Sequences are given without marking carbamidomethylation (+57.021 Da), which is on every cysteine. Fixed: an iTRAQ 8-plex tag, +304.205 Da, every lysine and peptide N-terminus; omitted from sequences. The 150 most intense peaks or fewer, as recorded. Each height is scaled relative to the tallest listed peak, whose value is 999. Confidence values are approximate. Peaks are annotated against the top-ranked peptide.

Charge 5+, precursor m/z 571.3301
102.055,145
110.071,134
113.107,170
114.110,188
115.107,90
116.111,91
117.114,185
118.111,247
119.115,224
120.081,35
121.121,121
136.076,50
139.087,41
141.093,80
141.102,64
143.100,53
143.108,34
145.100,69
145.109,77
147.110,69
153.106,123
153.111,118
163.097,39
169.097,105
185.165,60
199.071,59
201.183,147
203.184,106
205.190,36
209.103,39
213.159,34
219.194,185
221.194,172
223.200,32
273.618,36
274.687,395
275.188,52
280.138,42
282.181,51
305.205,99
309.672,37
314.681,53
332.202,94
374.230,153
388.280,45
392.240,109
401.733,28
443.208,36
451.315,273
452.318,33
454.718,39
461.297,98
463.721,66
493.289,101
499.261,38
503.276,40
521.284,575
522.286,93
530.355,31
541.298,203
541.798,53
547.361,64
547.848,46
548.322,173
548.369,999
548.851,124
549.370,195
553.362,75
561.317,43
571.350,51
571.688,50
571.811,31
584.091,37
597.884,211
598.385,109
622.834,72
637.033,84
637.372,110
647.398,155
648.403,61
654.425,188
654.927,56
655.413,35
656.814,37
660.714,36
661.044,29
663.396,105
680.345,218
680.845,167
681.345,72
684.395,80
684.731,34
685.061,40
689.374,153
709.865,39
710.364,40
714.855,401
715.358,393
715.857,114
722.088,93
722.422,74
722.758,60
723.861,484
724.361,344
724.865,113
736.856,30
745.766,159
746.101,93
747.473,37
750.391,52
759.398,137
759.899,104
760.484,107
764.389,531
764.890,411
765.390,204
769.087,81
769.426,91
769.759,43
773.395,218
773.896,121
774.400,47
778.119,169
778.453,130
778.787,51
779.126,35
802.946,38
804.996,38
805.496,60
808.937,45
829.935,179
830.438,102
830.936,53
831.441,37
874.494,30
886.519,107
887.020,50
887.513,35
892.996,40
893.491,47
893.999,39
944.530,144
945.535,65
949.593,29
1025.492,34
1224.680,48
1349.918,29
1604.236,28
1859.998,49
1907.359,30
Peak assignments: [(451.315, "y1 +K"), (548.369, "y2 +P"), (274.687, "y2^2"), (663.396, "y3 +D"), (332.202, "y3^2"), (597.884, "y5^2 +VK"), (654.425, "y6^2 +L"), (747.473, "y8^2 +SV"), (804.996, "y9^2 +D"), (886.519, "y10^2 +Y"), (637.033, "y11^3 +H"), (660.714, "y12^3 +A"), (684.395, "y13^3 +A"), (722.088, "y14^3 +I"), (745.766, "y15^3 +A"), (778.119, "y16^3 +P"), (392.240, "b1 +S"), (521.284, "b2 +E"), (689.374, "b4 +PA"), (944.530, "b7 +IAA"), (541.298, "b8^2 +H"), (622.834, "b9^2 +Y"), (680.345, "b10^2 +D"), (723.861, "b11^2 +S"), (773.395, "b12^2 +V"), (829.935, "b13^2 +L"), (769.087, "b16^3 +VKD"), (530.355, "y2-H2O"), (503.276, "b2-H2O"), (714.855, "b11-H2O^2"), (764.389, "b12-H2O^2"), (493.289, "a2"), (141.102, "int. PA-CO"), (169.097, "int. PA"), (185.165, "int. VL-CO"), (209.103, "int. AH"), (213.159, "int. VL"), (280.138, "int. AAH"), (282.181, "int. PAI"), (443.208, "int. AAHY"), (561.317, "int. PAIAAH"), (647.398, "int. VKD"), (760.484, "int. LVKD"), (102.055, "imm(E)"), (110.071, "imm(H)"), (136.076, "imm(Y)"), (113.107, "tag reporter"), (114.110, "tag reporter"), (115.107, "tag reporter"), (116.111, "tag reporter"), (117.114, "tag reporter"), (118.111, "tag reporter"), (119.115, "tag reporter"), (121.121, "tag reporter"), (275.188, "y2^2 iso1"), (452.318, "y1 iso1"), (522.286, "b2 iso1"), (541.798, "b8^2 iso1"), (549.370, "y2 iso1"), (598.385, "y5^2 iso1"), (637.372, "y11^3 iso1"), (648.403, "int. VKD iso1"), (654.927, "y6^2 iso1"), (661.044, "y12^3 iso1"), (680.845, "b10^2 iso1"), (681.345, "b10^2 iso2"), (684.731, "y13^3 iso1"), (685.061, "y13^3 iso2"), (715.358, "b11-H2O^2 iso1"), (715.857, "b11-H2O^2 iso2"), (722.422, "y14^3 iso1"), (722.758, "y14^3 iso2"), (724.361, "b11^2 iso1"), (724.865, "b11^2 iso2"), (746.101, "y15^3 iso1"), (764.890, "b12-H2O^2 iso1"), (765.390, "b12-H2O^2 iso2"), (769.426, "b16^3 iso1"), (769.759, "b16^3 iso2"), (773.896, "b12^2 iso1"), (774.400, "b12^2 iso2"), (778.453, "y16^3 iso1"), (778.787, "y16^3 iso2"), (779.126, "y16^3 iso3"), (805.496, "y9^2 iso1"), (830.438, "b13^2 iso1"), (830.936, "b13^2 iso2"), (831.441, "b13^2 iso3"), (887.020, "y10^2 iso1"), (887.513, "y10^2 iso2"), (945.535, "b7 iso1")]
Sequence: SEPAIAAHYDSVLVKDPK
P(correct): 99%
Mods: only the fixed ones
Elemental formula: C108[13C]21H210N31[15N]3O37
Precursor mass error: -2.5 ppm
Matched intensity: 77%
Bond coverage: 16 of 17
Neutral mass: 2851.614 Da

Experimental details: Sample organism: Phaeodactylum tricornutum. Experimental condition: material: cells; fraction: fraction 4. Which instrument? LTQ Orbitrap Velos.